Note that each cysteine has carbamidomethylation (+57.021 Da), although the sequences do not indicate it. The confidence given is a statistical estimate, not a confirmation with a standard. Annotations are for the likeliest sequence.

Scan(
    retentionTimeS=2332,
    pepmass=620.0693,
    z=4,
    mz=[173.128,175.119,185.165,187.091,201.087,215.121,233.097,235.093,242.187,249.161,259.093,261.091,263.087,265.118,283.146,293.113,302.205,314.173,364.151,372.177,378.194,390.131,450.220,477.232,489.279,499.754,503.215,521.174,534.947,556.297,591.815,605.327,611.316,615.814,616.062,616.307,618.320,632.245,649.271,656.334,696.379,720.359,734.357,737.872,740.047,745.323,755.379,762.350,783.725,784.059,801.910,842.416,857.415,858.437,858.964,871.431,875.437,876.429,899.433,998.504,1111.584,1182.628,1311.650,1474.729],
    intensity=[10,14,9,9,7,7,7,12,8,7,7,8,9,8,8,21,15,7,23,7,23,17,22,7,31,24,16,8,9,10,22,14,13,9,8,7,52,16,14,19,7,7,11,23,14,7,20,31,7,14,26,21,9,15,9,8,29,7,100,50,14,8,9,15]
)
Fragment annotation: 175.119 [y1], 489.279 [y4], 618.320 [y5], 755.379 [y6], 378.194 [y6 2+], 842.416 [y7], 899.433 [y8], 450.220 [y8 2+], 998.504 [y9], 499.754 [y9 2+], 1111.584 [y10], 556.297 [y10 2+], 1182.628 [y11], 591.815 [y11 2+], 656.334 [y12 2+], 1474.729 [y13], 737.872 [y13 2+], 801.910 [y14 2+], 534.947 [y14 3+], 740.047 [y19 3+], 783.725 [y20 3+], 649.271 [b5], 762.350 [b6], 875.437 [b7], 187.091 [b3-H2O 2+], 632.245 [b5-NH3], 745.323 [b6-NH3], 734.357 [a6], 615.814 [precursor-NH3 4+], 201.087 [internal EA], 233.097 [internal ME-CO], 235.093 [internal MM-CO], 242.187 [internal IK], 259.093 [internal EE], 261.091 [internal ME], 263.087 [internal MM], 265.118 [internal YE-CO], 293.113 [internal YE], 314.173 [internal EAL], 364.151 [internal YEA], 372.177 [internal EEI], 390.131 [internal MEE], 477.232 [internal YEAL], 503.215 [internal MEEI], 521.174 [internal MMEE], 616.062 [precursor-NH3 4+ M+1], 616.307 [precursor-NH3 4+ M+2], 784.059 [y20 3+ M+1]
Putative peptide: KMMEEIIKYEALVGSHESNIR
Probability: 99%
Other contenders: none in contention
Modifications: none | Molecular formula: C107H177N29O34S2 | Calculated mass: 2476.2454 Da | Explained intensity: 85% | Bonds covered: 16 of 20 | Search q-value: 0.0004 | Neutral mass: 2476.248 Da | Order taken from the database: M3-E5, S18-I20

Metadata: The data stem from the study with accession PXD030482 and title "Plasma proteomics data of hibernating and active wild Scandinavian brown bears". The specimen is from Ursus arctos arctos. Conditions of this sample: material: blood plasma (EDTA); extract: 50K MWCO filter permeate. The digest was prepared with trypsin. Instrument = Q Exactive HF; fragmentation = HCD.